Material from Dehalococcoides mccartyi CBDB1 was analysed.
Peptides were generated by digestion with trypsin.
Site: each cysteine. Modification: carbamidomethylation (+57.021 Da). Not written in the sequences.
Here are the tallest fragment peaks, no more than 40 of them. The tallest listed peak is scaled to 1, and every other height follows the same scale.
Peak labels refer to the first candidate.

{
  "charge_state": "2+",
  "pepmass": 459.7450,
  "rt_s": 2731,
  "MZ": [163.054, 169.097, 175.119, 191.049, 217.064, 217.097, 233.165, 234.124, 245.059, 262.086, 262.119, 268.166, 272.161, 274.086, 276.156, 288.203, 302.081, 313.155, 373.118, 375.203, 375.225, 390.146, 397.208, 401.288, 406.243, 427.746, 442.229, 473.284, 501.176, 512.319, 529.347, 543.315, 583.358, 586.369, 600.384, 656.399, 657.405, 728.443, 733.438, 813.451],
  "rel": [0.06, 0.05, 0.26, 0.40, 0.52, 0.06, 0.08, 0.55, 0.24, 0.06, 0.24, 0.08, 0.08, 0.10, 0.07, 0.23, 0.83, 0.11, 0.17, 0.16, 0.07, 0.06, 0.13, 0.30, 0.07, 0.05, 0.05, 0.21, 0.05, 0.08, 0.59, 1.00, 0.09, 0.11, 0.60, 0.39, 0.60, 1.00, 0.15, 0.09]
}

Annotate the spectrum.
163.054 a1; 175.119 y1; 191.049 b1; 262.086 b2; 288.203 y2; 390.146 b4; 401.288 y3; 427.746 precursor-64^2; 501.176 b5-17; 512.319 y4-17; 529.347 y4; 583.358 y5-17; 600.384 y5; 657.405 y6; 728.443 y7

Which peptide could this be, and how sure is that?
(carb)-M(ox)AGAQILR
Confidence: probable, 90%

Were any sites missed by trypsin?
There are none.

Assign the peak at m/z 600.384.
At m/z 600.384: y5, corresponding to the last 5 residues (AQILR), charge 1+.

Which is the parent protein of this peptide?
Phospho-2-dehydro-3-deoxyheptonate aldolase (aroF, A0A916NUH4), residues 124 to 131.